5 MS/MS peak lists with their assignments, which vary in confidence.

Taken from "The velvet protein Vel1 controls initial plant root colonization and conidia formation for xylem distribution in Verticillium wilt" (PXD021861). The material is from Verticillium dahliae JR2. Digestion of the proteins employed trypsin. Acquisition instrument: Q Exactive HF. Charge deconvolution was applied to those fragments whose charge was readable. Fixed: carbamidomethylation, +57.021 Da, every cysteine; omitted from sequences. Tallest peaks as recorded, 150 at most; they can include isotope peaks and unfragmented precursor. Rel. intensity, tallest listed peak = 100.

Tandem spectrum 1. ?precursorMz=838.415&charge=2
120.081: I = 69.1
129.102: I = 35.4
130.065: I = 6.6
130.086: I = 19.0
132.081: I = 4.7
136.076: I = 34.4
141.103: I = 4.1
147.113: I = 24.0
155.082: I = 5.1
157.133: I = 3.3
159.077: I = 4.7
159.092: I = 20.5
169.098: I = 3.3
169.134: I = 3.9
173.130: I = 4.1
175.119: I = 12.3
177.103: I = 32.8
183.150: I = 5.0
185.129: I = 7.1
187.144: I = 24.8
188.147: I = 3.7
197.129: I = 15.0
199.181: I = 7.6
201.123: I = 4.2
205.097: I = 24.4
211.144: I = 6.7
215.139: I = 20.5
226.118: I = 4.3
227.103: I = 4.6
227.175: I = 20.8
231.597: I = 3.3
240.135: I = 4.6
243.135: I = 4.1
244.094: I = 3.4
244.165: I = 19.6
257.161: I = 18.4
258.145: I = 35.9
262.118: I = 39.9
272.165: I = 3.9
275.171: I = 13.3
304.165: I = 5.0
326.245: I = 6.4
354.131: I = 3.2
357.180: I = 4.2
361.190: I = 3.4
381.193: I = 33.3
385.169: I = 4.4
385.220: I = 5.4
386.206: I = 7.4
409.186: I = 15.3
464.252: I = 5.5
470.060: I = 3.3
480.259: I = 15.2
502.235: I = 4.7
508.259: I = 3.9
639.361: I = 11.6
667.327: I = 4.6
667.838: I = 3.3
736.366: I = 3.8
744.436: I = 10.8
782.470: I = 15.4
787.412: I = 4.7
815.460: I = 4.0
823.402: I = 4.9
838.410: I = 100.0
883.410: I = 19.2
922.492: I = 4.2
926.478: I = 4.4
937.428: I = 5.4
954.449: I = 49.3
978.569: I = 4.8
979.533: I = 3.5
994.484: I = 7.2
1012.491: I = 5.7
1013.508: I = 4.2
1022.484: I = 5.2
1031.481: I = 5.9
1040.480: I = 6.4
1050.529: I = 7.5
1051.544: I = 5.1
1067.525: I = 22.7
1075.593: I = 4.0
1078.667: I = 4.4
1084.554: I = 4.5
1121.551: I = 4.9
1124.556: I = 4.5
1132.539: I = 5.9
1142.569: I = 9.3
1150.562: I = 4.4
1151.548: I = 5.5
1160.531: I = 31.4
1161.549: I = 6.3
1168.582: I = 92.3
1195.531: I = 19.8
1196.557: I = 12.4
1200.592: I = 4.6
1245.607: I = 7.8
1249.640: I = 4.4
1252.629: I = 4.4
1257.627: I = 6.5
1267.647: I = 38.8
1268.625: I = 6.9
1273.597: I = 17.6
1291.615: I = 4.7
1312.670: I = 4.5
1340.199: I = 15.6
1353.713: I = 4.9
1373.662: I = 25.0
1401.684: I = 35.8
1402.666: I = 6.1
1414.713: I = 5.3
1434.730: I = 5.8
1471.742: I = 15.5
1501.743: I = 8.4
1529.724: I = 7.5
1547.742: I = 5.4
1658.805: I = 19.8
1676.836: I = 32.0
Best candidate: GFGFVTLASEELQQK + a sodium ion in place of a proton (+21.982 Da) (site open) (prob. 90%)
Neutral mass: 1674.815 Da
Annotation:
m/z 1168.582: y10
m/z 120.081: immonium F
m/z 954.449: y8
m/z 262.118: b3
m/z 1267.647: y11
m/z 258.145: y2-NH3
m/z 1401.684: b13
m/z 129.102: y1-H2O
m/z 381.193: a4
m/z 177.103: a2
m/z 1160.531: b11
m/z 1373.662: a13
m/z 187.144: TL-CO internal
m/z 205.097: b2
m/z 147.113: y1
m/z 1067.525: y9
m/z 215.139: TL internal
m/z 883.410: y7
m/z 130.086: y1-NH3
m/z 257.161: y2-H2O
m/z 1273.597: b12
m/z 1471.742: y13
m/z 409.186: b4
m/z 480.259: a5
m/z 197.129: TL-H2O internal
m/z 275.171: y2
m/z 1245.607: a12
m/z 1529.724: b14
m/z 386.206: y3-NH3
m/z 185.129: LA internal
m/z 1151.548: y10-NH3
m/z 937.428: y8-NH3
m/z 385.220: y3-H2O
m/z 1414.713: y12
m/z 304.165: GFV internal
m/z 159.077: AS internal
m/z 1150.562: y10-H2O
m/z 1249.640: y11-H2O
m/z 201.123: VT internal
m/z 173.130: VT-CO internal
m/z 508.259: b5
m/z 736.366: y13(2+)
m/z 188.147: TL-CO internal isotope
m/z 157.133: LA-CO internal

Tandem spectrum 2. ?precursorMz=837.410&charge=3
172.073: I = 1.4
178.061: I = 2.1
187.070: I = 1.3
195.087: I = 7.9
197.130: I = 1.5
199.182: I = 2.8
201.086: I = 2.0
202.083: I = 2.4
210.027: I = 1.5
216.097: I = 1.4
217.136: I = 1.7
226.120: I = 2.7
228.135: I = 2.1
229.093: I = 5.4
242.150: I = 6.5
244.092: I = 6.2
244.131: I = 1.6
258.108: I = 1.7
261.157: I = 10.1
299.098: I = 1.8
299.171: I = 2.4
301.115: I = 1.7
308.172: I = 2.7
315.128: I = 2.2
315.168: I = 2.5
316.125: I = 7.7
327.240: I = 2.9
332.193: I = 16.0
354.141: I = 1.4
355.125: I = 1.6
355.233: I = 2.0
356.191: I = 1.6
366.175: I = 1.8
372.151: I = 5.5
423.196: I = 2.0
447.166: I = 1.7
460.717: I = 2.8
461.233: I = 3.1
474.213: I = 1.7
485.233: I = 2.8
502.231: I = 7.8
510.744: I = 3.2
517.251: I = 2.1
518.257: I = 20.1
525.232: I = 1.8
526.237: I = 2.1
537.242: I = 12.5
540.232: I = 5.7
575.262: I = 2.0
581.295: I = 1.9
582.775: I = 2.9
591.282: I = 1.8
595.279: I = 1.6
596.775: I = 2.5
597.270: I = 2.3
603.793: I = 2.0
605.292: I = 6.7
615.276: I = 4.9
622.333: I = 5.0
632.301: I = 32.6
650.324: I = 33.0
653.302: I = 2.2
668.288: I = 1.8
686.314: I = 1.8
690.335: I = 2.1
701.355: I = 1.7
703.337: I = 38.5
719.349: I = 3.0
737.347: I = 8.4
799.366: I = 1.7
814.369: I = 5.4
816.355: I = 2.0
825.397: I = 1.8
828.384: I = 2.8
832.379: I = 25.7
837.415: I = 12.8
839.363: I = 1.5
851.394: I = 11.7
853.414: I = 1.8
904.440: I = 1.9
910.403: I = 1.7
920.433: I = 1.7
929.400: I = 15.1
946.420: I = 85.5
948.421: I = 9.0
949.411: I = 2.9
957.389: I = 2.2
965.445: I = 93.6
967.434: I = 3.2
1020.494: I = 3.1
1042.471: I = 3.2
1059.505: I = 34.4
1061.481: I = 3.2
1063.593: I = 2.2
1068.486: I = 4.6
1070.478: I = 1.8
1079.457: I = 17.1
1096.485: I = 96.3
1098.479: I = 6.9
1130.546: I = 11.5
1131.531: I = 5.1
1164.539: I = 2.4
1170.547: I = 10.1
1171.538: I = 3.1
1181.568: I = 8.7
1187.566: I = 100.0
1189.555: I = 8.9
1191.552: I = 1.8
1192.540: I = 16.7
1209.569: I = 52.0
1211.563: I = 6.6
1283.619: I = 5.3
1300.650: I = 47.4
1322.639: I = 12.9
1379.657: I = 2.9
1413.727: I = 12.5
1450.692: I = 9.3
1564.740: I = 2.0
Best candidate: GHLDNISNNMLIGAINEANGEANK via the M+1 peak (prob. 99%)
Neutral mass: 2509.208 Da (M+1 peak)
Annotation:
m/z 1187.566: y12
m/z 1096.485: b10
m/z 965.445: b9
m/z 946.420: y9
m/z 1209.569: b11
m/z 1300.650: y13
m/z 703.337: y7
m/z 1059.505: y10
m/z 650.324: b6
m/z 632.301: y6
m/z 832.379: y8
m/z 518.257: y5
m/z 1079.457: b10-NH3
m/z 1192.540: b11-NH3
m/z 332.193: y3
m/z 929.400: y9-NH3
m/z 1322.639: b12
m/z 1413.727: y14
m/z 537.242: b5
m/z 851.394: b8
m/z 1130.546: y11
m/z 1170.547: y12-NH3
m/z 261.157: y2
m/z 948.421: b9-NH3
m/z 1181.568: a11
m/z 195.087: b2
m/z 316.125: SNN internal
m/z 605.292: b11(2+)
m/z 242.150: IGA internal
m/z 244.092: NE internal
m/z 540.232: b10-NH3(2+)
m/z 372.151: EANG internal
m/z 229.093: NN internal
m/z 814.369: y8-H2O
m/z 1283.619: y13-NH3
m/z 622.333: a6
m/z 615.276: y6-NH3
m/z 1068.486: a10
m/z 1042.471: y10-NH3
m/z 461.233: y4
m/z 719.349: b7-H2O
m/z 1379.657: b13
m/z 308.172: b3
m/z 596.775: b11-NH3(2+)
m/z 315.168: y3-NH3
m/z 202.083: SN internal
m/z 299.171: AIN internal
m/z 315.128: NEA internal
m/z 690.335: b13(2+)
m/z 228.135: NI internal
m/z 201.086: EA internal
m/z 355.233: LIGA internal
m/z 423.196: b4
m/z 366.175: HLD internal
m/z 1191.552: b11-H2O
m/z 686.314: y7-NH3
m/z 447.166: SNNM internal
m/z 258.108: GEA internal
m/z 301.115: NGE internal
m/z 244.131: y2-NH3
m/z 356.191: GAIN internal
m/z 172.073: NG internal
m/z 216.097: NE-CO internal
m/z 187.070: GE internal

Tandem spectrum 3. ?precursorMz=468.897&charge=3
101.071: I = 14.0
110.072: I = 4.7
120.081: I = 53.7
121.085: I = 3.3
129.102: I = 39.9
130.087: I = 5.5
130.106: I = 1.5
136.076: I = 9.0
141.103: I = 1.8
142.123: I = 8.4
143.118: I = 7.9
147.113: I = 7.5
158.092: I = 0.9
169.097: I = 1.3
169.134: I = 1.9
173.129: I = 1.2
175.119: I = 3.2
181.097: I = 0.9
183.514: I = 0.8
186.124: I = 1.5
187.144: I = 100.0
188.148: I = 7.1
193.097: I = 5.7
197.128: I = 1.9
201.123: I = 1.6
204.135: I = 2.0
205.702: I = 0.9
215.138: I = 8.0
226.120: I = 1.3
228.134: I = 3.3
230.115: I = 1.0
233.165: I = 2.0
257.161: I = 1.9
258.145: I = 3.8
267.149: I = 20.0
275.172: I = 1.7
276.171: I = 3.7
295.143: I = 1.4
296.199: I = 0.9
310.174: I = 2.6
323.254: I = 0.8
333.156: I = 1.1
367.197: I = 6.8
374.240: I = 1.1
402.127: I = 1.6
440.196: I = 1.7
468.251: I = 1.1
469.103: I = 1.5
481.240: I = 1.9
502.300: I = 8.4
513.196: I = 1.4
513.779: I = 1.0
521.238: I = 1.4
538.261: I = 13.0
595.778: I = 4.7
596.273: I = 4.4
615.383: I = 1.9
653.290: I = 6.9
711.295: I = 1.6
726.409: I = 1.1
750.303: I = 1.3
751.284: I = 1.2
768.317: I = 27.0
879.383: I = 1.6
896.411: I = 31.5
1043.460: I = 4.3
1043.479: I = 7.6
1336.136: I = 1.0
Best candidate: no reliable match
Neutral mass: 1403.669 Da

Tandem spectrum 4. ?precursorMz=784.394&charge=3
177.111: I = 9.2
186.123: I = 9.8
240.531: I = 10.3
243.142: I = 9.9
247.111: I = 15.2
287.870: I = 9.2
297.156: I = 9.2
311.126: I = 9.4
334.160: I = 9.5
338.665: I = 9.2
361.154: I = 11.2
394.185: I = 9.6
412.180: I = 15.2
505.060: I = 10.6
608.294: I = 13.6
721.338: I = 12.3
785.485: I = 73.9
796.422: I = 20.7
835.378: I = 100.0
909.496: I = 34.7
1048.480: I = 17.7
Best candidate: TPAQDIIGLFVM[+15.9949]NVNSEEQTK via the M+1 peak (prob. 90%)
Neutral mass: 2350.160 Da (M+1 peak)
Annotation:
m/z 835.378: y7
m/z 909.496: b9
m/z 796.422: b8
m/z 1048.480: y9
m/z 412.180: PAQD internal
m/z 247.111: VM[+15.9949] internal
m/z 608.294: b6-H2O
m/z 721.338: y6
m/z 361.154: VM[+15.9949]N internal
m/z 297.156: PAQ internal

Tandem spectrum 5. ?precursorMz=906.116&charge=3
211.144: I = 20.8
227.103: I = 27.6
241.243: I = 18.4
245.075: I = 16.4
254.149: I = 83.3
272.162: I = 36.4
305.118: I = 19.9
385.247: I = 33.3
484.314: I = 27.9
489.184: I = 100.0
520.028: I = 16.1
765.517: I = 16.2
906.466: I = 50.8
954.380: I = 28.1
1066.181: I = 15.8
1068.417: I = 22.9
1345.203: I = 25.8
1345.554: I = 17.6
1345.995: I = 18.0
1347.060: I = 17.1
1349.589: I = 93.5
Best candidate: GTLLVLVSPVDGSEPIANPFAQPEED and a sodium ion in place of a proton (+21.982 Da), position not fixed by the fragments (prob. 40%)
Neutral mass: 2715.326 Da
Annotation:
m/z 1349.589: y12
m/z 254.149: b3-H2O
m/z 272.162: b3
m/z 385.247: b4
m/z 954.380: y8
m/z 484.314: b5
m/z 227.103: EP internal
m/z 1068.417: y9
m/z 211.144: PI internal
m/z 245.075: y2-H2O